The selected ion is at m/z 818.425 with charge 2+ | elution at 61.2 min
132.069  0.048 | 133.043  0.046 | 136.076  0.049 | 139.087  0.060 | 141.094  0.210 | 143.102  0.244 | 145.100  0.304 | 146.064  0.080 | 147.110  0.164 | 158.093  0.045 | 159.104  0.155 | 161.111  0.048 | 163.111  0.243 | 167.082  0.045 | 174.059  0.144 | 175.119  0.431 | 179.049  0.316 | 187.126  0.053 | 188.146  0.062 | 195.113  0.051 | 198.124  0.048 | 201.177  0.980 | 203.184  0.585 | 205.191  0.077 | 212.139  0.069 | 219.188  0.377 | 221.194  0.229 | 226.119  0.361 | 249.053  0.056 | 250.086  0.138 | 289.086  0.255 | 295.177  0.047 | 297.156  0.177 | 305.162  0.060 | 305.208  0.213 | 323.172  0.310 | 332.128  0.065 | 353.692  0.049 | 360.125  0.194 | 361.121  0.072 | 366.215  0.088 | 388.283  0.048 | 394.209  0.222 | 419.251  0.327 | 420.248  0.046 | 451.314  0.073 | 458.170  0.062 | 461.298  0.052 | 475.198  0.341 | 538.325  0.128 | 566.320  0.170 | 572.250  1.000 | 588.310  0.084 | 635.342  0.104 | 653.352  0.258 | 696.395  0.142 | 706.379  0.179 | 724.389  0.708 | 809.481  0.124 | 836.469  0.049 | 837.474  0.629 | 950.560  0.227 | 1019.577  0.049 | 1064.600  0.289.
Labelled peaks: 133.04 is imm(C(cam)), 179.05 is y1, 250.09 is y2, 297.16 is int(PQA), 323.17 is int(PPQ), 361.12 is y3-NH3, 394.21 is int(PPQA), 419.25 is b1, 458.17 is y4-NH3, 475.20 is y4, 538.33 is a2, 566.32 is b2, 572.25 is y5, 635.34 is b3-H2O, 653.35 is b3, 696.40 is a4, 706.38 is b4-H2O, 724.39 is b4, 809.48 is a5, 837.47 is b5, 950.56 is b6, 1064.60 is b7
Ranked matches:
1. (+304.21)-NFSAIINPPQAC(+57.02) [0.99]
Modified residues: an iTRAQ 8-plex tag on the N-terminus and carbamidomethylation on C12
Chemical formula: C65[13C]7H114N19[15N]O21S
Calculated mass: 1634.8393 Da
Explained intensity: 48%
Backbone bonds with an ion: 10 of 11
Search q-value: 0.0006
Measured neutral mass: 1634.835 Da
Cleavage: one end was not made by the enzyme
Stretches of unproven order: P9-Q10

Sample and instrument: Material from Sus scrofa domesticus was analysed. Recorded for this sample: run type: fraction series; strain: Duroc x Landrace x Large White crossbred; material: longissimus dorsi skeletal muscle; multiplexed diets: control (1.31% lysine), lysine deficiency (0.83% lysine), lysine rescue, pooled reference; fraction: 8. Protein cleavage by trypsin. Fragmentation: HCD; instrument: Orbitrap Fusion.